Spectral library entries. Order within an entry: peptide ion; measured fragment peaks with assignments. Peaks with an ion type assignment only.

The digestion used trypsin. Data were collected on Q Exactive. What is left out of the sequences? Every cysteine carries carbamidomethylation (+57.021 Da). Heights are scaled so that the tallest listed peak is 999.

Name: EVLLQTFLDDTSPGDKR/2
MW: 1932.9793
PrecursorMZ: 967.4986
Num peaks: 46
175.1191 210 y1
199.1804 69 int(LL-CO)
201.1235 247 a2
211.1078 73 b2-H2O
212.1028 61 int(QT-H2O)
213.1596 24 int(VL)
227.1757 85 int(LL)
229.1185 665 b2
230.1134 44 int(QT)
242.1499 114 int(LQ)
303.2140 999 y2
324.1921 189 b3-H2O
342.2025 521 b3
355.2336 69 int(LLQ)
398.2038 47 int(PGDK)
427.2921 52 a4
437.2763 59 b4-H2O
455.2859 83 b4
555.2880 27 y5-NH3
572.3144 290 y5
625.8069 25 y11(2+)
659.3479 112 y6
666.3818 57 b6-H2O
676.3290 26 y12(2+)
684.3954 36 b6
731.3502 31 y13-H2O(2+)
731.8491 68 y13-NH3(2+)
740.3599 25 y13(2+)
760.3949 375 y7
796.9019 49 y14(2+)
853.4428 28 y15(2+)
857.4135 38 y8-H2O
875.4215 310 y8
973.4315 24 y9-NH3
990.4485 347 y9
1085.5276 24 y10-H2O
1103.5341 373 y10
1250.6008 416 y11
1333.6370 45 y12-H2O
1334.6406 57 y12-H2O+i
1351.6494 558 y12
1461.7008 71 y13-H2O
1462.6833 175 y13-NH3
1479.7111 254 y13
1592.7944 107 y14
1705.8746 25 y15
Posterior probability: 99%